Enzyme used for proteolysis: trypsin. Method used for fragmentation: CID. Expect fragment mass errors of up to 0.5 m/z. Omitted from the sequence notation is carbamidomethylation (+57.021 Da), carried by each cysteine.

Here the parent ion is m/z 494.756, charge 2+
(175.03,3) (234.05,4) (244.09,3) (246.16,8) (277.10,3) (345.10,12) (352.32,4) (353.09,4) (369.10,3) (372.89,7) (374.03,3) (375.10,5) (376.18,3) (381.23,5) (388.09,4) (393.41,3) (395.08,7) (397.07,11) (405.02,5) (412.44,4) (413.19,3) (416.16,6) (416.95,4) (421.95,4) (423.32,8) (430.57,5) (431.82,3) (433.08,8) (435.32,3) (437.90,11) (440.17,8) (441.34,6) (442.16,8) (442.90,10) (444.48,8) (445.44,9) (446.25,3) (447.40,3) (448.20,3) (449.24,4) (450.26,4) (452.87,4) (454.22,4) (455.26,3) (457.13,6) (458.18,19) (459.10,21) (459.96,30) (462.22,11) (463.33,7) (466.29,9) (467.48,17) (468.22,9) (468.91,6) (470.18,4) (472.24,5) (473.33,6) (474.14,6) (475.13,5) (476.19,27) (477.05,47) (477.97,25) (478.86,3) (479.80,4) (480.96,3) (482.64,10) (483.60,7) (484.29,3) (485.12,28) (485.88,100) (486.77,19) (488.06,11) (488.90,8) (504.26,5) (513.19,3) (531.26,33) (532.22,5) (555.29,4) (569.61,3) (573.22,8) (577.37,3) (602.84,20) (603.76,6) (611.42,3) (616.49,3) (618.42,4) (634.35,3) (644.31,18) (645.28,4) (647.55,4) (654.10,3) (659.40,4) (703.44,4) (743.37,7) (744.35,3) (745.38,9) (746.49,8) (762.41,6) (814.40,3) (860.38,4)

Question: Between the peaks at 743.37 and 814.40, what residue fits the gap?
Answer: The gap is 71.03, which matches alanine (A), residue mass 71.04.

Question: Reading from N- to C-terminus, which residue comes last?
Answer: R, that is, arginine.

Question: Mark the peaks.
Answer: 175.03 is y1 +R, 246.16 is y2 +A, 416.16 is y4 +AV, 531.26 is y5 +D, 644.31 is y6 +L, 745.38 is y7 +T, 860.38 is y8 +D, 244.09 is b3 +AGD, 458.18 is b5 +TL, 573.22 is b6 +D, 743.37 is b8 +AV, 814.40 is b9 +A, 440.17 is b5-H2O, 555.29 is b6-H2O, 345.10 is b4 or y3, 485.88 is precursor-H2O++, 532.22 is y5 M+1, 645.28 is y6 M+1, 744.35 is b8 M+1

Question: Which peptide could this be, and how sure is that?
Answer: AGDTLDAVAR 99%

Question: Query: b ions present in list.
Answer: b3, b5, b6, b8 and b9.

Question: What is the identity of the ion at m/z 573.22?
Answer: The signal at m/z 573.22 is annotated b6: the first 6 residues (AGDTLD), charge 1+.

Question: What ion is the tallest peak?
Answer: m/z 485.88 corresponds to precursor-H2O++, i.e. the whole peptide after loss of water.